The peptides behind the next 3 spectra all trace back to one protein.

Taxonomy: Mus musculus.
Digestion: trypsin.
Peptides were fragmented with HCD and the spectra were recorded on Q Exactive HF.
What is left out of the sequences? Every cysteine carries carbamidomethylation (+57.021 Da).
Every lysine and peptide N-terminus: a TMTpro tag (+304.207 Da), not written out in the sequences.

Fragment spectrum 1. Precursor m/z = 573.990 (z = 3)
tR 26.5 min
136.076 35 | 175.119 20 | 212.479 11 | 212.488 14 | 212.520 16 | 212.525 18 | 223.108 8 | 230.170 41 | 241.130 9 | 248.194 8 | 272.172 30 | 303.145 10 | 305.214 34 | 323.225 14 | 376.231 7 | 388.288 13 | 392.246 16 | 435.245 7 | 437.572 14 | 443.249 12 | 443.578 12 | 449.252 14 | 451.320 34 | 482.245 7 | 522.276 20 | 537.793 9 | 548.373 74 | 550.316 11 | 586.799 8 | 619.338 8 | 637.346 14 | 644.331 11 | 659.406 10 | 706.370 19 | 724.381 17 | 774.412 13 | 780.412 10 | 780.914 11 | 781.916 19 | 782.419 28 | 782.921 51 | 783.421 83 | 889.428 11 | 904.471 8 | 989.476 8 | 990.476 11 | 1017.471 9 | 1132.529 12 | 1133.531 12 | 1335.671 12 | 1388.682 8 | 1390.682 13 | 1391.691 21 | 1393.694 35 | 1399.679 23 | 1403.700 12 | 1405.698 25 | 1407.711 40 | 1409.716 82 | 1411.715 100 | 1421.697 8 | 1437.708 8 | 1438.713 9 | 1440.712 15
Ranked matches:
#1 STGSSYREPK [0.99]
Annotation: 136.076 is immonium Y, 305.214 is tag ion, 392.246 is b1, 443.578 is y9+++, 451.320 is y1, 522.276 is b7++, 548.373 is y2, 550.316 is b3, 586.799 is b8++, 619.338 is b4-H2O, 637.346 is b4, 659.406 is y3-H2O, 706.370 is b5-H2O, 724.381 is b5

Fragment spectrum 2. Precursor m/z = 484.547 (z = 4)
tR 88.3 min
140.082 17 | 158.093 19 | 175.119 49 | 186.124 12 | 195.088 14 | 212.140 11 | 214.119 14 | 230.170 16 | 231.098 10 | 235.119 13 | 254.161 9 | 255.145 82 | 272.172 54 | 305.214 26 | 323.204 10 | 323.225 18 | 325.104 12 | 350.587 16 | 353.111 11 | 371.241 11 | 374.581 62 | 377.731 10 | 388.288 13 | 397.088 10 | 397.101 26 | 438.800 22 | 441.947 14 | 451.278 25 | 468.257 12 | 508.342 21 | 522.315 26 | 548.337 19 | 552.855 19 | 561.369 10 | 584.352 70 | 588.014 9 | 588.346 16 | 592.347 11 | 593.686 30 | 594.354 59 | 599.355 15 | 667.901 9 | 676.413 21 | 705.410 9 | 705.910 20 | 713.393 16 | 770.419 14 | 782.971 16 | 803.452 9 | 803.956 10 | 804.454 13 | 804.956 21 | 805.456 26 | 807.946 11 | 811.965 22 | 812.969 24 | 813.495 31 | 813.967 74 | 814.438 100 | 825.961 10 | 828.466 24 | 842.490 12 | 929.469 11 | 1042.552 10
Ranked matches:
#1 RKLDTEVNVPR [0.99]
Annotation: 158.093 is y1-NH3, 175.119 is y1, 186.124 is y3++, 214.119 is internal VN, 231.098 is internal TE, 254.161 is y2-H2O, 255.145 is y2-NH3, 272.172 is y2, 305.214 is tag ion, 371.241 is y3, 374.581 is b4+++, 438.800 is b2-NH3++, 451.278 is b6+++, 468.257 is y4-NH3, 522.315 is b8+++, 552.855 is b4-NH3++, 561.369 is b4++, 584.352 is y5, 667.901 is b6-NH3++, 676.413 is b6++, 713.393 is y6, 782.971 is b8++, 814.438 is y7, 929.469 is y8, 1042.552 is y9

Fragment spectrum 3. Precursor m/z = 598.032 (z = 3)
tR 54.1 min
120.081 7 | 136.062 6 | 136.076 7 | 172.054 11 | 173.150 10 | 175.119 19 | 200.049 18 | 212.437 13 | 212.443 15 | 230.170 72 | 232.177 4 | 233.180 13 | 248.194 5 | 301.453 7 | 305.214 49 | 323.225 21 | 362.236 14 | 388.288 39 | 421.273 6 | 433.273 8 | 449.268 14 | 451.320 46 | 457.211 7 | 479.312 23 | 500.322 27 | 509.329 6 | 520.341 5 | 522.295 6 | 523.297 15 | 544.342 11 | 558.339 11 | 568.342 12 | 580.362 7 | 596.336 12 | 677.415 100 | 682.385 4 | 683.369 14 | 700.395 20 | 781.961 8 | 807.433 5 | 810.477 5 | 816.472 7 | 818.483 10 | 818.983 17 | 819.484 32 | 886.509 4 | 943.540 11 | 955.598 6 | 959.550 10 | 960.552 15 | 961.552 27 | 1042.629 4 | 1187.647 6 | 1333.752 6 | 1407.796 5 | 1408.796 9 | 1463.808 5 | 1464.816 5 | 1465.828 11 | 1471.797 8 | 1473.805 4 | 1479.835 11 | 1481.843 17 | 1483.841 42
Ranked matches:
#1 GSFSKPEK [0.99]
Annotation: 120.081 is immonium F, 305.214 is tag ion, 362.236 is b1, 421.273 is a2, 449.268 is b2, 451.320 is y1, 558.339 is b5++, 568.342 is a3, 580.362 is y2, 596.336 is b3, 677.415 is y3, 683.369 is b4

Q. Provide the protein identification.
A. Proliferation marker protein Ki-67 (Mki67, E9PVX6).